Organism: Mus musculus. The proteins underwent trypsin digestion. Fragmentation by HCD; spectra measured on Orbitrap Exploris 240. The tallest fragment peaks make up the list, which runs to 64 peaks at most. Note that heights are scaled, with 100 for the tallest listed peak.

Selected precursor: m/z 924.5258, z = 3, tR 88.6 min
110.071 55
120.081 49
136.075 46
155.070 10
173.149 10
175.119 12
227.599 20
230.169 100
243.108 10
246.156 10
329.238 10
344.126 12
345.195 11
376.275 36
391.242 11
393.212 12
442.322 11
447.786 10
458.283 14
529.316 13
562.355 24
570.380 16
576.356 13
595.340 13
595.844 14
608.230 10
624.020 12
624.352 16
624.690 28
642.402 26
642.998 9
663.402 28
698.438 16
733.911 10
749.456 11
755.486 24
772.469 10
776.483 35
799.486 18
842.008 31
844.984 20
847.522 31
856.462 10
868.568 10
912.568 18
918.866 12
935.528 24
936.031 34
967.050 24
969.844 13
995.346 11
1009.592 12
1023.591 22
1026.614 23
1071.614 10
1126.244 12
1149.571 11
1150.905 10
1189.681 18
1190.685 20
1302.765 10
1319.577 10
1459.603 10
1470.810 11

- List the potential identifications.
  (+229.16)-VLQQTLNYINQGVSHALTWK(+229.16) (confident)

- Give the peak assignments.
  H immonium 110.07
Y immonium 136.08
tag ion 230.17
b1 329.24
y1 376.28
b2 442.32
y2 562.36
b3 570.38
y3 663.40
b4 698.44
y4 776.48
b5 799.49
y5 847.52
b6 912.57
b7-NH3 1009.59
b7 1026.61
y7 1071.61
b8 1189.68
b8 13C 1190.69
b9 1302.77

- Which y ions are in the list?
  y1, y2, y3, y4, y5 and y7.

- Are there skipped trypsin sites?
  No missed cleavages.